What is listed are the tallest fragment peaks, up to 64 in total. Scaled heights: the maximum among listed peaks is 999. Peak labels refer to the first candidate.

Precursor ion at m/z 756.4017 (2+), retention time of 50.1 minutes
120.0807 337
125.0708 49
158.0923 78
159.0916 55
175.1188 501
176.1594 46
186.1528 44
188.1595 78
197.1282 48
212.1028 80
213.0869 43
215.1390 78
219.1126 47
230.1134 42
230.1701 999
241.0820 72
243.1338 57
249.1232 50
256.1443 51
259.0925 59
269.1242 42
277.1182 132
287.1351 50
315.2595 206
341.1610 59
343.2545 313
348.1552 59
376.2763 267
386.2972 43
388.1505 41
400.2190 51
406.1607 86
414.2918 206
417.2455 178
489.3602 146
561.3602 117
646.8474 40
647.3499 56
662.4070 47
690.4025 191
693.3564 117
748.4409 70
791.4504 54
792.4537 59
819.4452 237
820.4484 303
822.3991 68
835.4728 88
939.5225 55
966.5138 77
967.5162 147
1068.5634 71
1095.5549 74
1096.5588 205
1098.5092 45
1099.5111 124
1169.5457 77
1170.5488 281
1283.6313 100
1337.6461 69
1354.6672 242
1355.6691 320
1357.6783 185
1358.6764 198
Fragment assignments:
120.0807  immonium F
158.0923  y1-NH3
175.1188  y1
230.1701  cleaved tag
287.1351  y2-NH3
315.2595  a1
343.2545  b1
348.1552  int. AFE
386.2972  a2
388.1505  int. FEE-H2O
400.2190  y3-NH3
406.1607  int. FEE
414.2918  b2
417.2455  y3
561.3602  b3
662.4070  a4
690.4025  b4
693.3564  y5
791.4504  a5
819.4452  b5
822.3991  y6
966.5138  b6
1095.5549  b7
1098.5092  y8
1169.5457  y9
ID: [TMT6plex]-LAFEEFELER
Estimated confidence: 0.99
Mods: a TMT 6/10/11-plex tag on the N-terminus
Monoisotopic mass: 1510.7870 Da
Cleavages seen: 8 of 9
Protein: Multiple domain complement regulator 1 (Csmd1, Q45NC2)
Species: Rattus norvegicus
Measured neutral mass: 1510.789 Da

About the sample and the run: Taxon: Rattus norvegicus. Conditions of this sample: material: whole brain. The proteins were cleaved with trypsin. Instrument: Orbitrap Fusion (fragmentation by HCD).